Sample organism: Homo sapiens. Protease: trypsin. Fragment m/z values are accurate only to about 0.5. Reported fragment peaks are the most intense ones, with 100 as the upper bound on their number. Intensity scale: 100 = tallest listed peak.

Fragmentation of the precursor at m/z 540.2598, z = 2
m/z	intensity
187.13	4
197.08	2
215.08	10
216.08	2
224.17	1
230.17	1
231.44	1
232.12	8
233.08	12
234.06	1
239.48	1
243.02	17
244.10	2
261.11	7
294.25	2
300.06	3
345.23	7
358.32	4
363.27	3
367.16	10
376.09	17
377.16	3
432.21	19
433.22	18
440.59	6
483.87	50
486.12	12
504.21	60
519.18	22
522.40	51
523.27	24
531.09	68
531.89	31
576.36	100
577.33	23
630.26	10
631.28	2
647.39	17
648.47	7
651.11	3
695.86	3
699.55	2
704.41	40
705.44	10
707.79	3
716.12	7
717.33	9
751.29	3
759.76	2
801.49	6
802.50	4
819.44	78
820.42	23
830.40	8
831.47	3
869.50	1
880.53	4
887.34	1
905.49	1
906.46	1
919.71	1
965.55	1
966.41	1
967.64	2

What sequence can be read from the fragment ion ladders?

Precursor m/z 540.2598 at 2+ works out to 1078.505 Da neutral mass.

For the y series, read from the C-terminus and start from water plus a proton (19.018):
y2 232.12: +213.10 = tentatively G + R, or N + V, order unknown
y3 345.23: +113.11 = L/I
y4 432.21: +86.98 = S
y5 519.18: +86.97 = S
y6 576.36: +57.18 = G
y7 647.39: +71.03 = A
y8 704.41: +57.02 = G
y9 819.44: +115.03 = D
Delta mass, final y ion to intact peptide (MH+): 260.07 = tentatively E + M, or F + L/I, or L/I + M(+15.99), or P + Y, order unknown

b-ion ladder, read starting at the N-terminus, from a single proton (1.007):
b2 261.11: +260.10 = tentatively E + M, or F + L/I, or L/I + M(+15.99), or P + Y, order unknown
b3 376.09: +114.98 = D
b4 433.22: +57.13 = G
b5 504.21: +70.99 = A
b(n) 905.49: +401.28 = an open gap
Step from the last b ion to MH+ less water: 156.01 = R

Between the cleavages of b 905.49 and y 232.12, by the precursor mass: 57.09 = G

Together the steps give [gap 260.10]DGAGSSLGR, with each open stretch written as its mass. Leu and Ile weigh the same, so both are written L.

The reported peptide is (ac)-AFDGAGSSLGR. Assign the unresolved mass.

260.10 Da is (ac)-AF, whose residues add up to 260.116.
Peptide mass: 1078.504 Da (calculated).

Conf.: 85%
Peaks accounted for: y(2) 232.12; y(3) 345.23; y(4) 432.21; y(5) 519.18; y(6) 576.36; y(7) 647.39; y(8) 704.41; y(9) 819.44; y(10)++ 483.87; b(2) 261.11; b(3) 376.09; b(4) 433.22; b(5) 504.21; b(10) 905.49; y(2)-NH3 215.08; y(9)-H2O 801.49; b(2)-H2O 243.02; b(3)-H2O 358.32; b(7)-H2O 630.26; b(8)-H2O 717.33; b(9)-H2O 830.40; a(2) 233.08; precursor-H2O++ 531.09; b(3) isotope 377.16; y(6) isotope 577.33; b(7)-H2O isotope 631.28; y(7) isotope 648.47; y(8) isotope 705.44; y(9) isotope 820.42; b(9)-H2O isotope 831.47